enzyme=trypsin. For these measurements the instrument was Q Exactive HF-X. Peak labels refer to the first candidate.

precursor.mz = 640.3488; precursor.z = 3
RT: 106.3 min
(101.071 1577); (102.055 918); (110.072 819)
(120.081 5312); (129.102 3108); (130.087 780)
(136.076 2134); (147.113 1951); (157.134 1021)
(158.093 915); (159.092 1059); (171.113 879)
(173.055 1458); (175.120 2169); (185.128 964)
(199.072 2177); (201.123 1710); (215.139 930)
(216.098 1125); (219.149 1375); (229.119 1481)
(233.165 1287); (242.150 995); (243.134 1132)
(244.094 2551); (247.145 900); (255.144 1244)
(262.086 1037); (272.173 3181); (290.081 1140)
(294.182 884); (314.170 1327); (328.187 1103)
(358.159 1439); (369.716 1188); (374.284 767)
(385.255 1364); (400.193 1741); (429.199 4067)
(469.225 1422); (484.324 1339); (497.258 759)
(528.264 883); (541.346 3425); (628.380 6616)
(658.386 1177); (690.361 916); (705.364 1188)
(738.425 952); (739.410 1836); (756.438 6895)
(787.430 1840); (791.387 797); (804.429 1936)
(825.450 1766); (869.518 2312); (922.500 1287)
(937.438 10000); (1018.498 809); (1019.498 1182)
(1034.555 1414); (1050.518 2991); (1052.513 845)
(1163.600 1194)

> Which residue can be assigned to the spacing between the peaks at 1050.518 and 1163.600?
Between the peaks lies a gap of 113.082, matching leucine or isoleucine (L/I), for which the residue mass is 113.084.

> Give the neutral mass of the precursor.
1918.025 Da, i.e. (m/z − 1.00728) × 3.

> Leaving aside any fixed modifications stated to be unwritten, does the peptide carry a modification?
Modifications to report: none.

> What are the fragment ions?
175.120: y1 +R | 272.173: y2 +P | 385.255: y3 +I | 484.324: y4 +V | 541.346: y5 +G | 628.380: y6 +S | 756.438: y7 +Q | 869.518: y8 +I | 400.193: b3 +ERN | 937.438: b8 | 469.225: b8²⁺ | 1050.518: b9 +I | 1163.600: b10 +I | 158.093: y1-NH3 | 255.144: y2-NH3 | 738.425: y7-H2O | 739.410: y7-NH3 | 369.716: y7-H2O²⁺ | 690.361: b6-NH3 | 102.055: a1 | 201.123: internal-ID-CO | 216.098: internal-QS | 229.119: internal-ID | 242.150: internal-IQ | 101.071: immonium Q

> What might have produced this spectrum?
ERNPPIDDIIQSGVIPR
Chance of being right: 0.99